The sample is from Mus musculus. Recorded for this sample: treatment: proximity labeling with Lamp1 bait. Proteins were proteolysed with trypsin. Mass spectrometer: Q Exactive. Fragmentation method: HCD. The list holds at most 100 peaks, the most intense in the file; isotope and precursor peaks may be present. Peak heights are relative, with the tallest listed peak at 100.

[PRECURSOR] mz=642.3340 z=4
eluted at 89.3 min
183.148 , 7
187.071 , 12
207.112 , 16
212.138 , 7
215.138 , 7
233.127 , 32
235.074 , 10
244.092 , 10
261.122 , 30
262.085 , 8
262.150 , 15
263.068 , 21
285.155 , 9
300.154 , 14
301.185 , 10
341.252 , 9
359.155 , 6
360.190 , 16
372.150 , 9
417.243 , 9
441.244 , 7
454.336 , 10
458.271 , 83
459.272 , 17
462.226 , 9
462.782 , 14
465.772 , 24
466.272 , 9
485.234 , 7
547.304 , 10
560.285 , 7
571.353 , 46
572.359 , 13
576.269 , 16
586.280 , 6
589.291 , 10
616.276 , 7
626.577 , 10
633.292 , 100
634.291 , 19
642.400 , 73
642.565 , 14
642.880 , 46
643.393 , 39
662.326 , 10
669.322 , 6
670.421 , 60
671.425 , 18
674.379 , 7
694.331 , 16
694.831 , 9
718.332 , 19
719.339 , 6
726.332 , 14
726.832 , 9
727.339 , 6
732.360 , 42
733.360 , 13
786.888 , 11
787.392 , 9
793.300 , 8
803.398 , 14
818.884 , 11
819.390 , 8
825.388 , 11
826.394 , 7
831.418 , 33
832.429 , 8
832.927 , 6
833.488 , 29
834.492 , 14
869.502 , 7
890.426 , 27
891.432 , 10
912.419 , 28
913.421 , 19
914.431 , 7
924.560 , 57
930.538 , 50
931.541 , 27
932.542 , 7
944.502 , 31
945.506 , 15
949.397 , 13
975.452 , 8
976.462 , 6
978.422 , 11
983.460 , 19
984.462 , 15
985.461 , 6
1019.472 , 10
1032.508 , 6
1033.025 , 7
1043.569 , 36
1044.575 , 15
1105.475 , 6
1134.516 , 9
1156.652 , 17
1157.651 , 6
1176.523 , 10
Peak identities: 458.271 y4, 571.353 y5 +L, 670.421 y6 +V, 833.488 y7 +Y, 417.243 y7²⁺, 930.538 y8 +P, 465.772 y8²⁺, 1032.508 y19²⁺, 560.285 b5, 726.332 b13²⁺, 818.884 b15²⁺ +GK, 441.244 y4-NH3, 212.138 b2-CH4SO, 285.155 internal NLG, 360.190 internal PYV, 459.272 y4 iso1, 466.272 y8²⁺ iso1, 572.359 y5 iso1, 671.425 y6 iso1, 726.832 b13²⁺ iso1, 727.339 b13²⁺ iso2, 819.390 b15²⁺ iso1, 834.492 y7 iso1, 931.541 y8 iso1, 932.542 y8 iso2
Assignment: KM(+15.99)NLGVGAYRDDN(+0.98)GKPYVLPSVR
Assignment confidence: weak, 40%